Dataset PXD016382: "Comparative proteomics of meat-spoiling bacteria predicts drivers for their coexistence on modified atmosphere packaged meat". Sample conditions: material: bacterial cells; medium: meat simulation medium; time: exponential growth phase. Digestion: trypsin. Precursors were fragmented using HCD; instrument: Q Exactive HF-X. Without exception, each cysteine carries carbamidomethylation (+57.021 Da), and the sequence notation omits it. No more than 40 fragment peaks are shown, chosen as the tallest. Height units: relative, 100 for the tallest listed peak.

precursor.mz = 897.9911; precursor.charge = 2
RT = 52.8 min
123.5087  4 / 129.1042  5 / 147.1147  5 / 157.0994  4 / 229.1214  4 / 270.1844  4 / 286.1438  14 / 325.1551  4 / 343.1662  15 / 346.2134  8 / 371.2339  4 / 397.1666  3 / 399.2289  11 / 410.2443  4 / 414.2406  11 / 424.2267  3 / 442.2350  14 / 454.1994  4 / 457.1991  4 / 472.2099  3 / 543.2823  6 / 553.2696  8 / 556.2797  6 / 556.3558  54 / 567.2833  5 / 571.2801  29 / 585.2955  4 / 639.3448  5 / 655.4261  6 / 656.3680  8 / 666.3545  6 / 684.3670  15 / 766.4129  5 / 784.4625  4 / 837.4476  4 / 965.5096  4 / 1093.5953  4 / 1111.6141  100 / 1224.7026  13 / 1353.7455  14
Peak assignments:
y_10 1111.61
y_5 556.36
b_6 571.28
b_4 343.17
b_7 684.37
b_3 286.14
b_5 442.24
y_12 1353.75
y_11 1224.70
internal-LGVE 399.23
a_5 414.24
b_6-H2O 553.27
a_7 656.37
y_3 346.21
b_7-H2O 666.35
y_6 655.43
a_6 543.28
y_1-H2O 129.10
y_1 147.11
internal-GV 157.10
y_7 784.46
internal-PTEE 457.20
internal-DL 229.12
internal-LGV 270.18
b_4-H2O 325.16
y_10-H2O 1093.60
internal-PIAQ 410.24
b_5-H2O 424.23
Leading candidate: GDLGVEIPTEEVPIAQK
Confidence: confident
Not ruled out: nothing close
Molecular formula: C79H131N19O28 | Theoretical neutral mass: 1793.9411 Da | Precursor error: +14.8 ppm | Bonds covered: 10 of 16 | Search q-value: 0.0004 | Protein match: Pyruvate kinase (pyk, A0A2R8A0K1) | Residues: 245-261 | Stretches of unproven order: G1-L3, P8-E10, P13-I14, A15-Q16